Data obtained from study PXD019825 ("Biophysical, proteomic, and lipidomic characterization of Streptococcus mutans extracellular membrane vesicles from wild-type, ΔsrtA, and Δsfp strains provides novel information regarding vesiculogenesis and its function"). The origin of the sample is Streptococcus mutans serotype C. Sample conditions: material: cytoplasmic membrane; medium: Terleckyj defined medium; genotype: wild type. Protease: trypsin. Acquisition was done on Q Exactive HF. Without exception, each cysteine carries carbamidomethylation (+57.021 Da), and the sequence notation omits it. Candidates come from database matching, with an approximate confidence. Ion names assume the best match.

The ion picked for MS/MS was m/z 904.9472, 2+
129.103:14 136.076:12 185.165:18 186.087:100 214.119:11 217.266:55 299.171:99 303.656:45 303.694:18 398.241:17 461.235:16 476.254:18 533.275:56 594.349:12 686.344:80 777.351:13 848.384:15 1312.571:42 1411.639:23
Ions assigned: y4 (476.254), y5 +G (533.275), y7 +N[Deamidated]E (777.351), y8 +A (848.384), y12 (1312.571), y13 +V (1411.639), b2 +AN (186.087), b3 +L (299.171), b4 +V (398.241), y1-H2O (129.103)
Possible peptides:
#1 ANLVVSETFAN[Deamidated]EGPTMK, 85%
#2 none of these, 15%
Modifications: deamidation on N11
Elemental formula: C78H125N19O28S
Theoretical neutral mass: 1807.8662 Da
Intensity explained: 60%
Bonds covered: 8 of 16
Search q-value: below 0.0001
Source protein: Large ribosomal subunit protein uL22 (rplV, Q8DS19)
Location: 71-87
Species: Streptococcus mutans
Measured neutral mass: 1807.880 Da